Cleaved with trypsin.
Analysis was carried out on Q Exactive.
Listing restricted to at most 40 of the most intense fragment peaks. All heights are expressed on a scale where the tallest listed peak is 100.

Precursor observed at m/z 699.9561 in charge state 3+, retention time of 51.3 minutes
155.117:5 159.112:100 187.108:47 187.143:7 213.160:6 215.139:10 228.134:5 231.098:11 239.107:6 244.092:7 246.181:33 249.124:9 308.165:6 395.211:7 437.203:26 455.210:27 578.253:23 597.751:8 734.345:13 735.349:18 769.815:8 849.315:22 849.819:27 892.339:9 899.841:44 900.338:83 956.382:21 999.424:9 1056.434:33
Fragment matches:
159.112,a2
900.338,y7
187.108,b2
899.841,y15^2+
1056.434,y9
849.819,y14^2+ 13C
849.315,y14^2+
956.382,y16^2+
215.139,int IT
999.424,y8
187.143,int IT-CO
213.160,int VI
Peptide: SVITC[Carbamidomethyl]DNDHGVC[Carbamidomethyl]ANC[Carbamidomethyl]YGR (90%)
Modifications: carbamidomethylation on C5, carbamidomethylation on C12 and carbamidomethylation on C15 | Calculated monoisotopic mass: 2096.8462 Da | Backbone bonds with an ion: 6 of 17 | Stretches of unproven order: S1-V2, C5-H9, C12-R18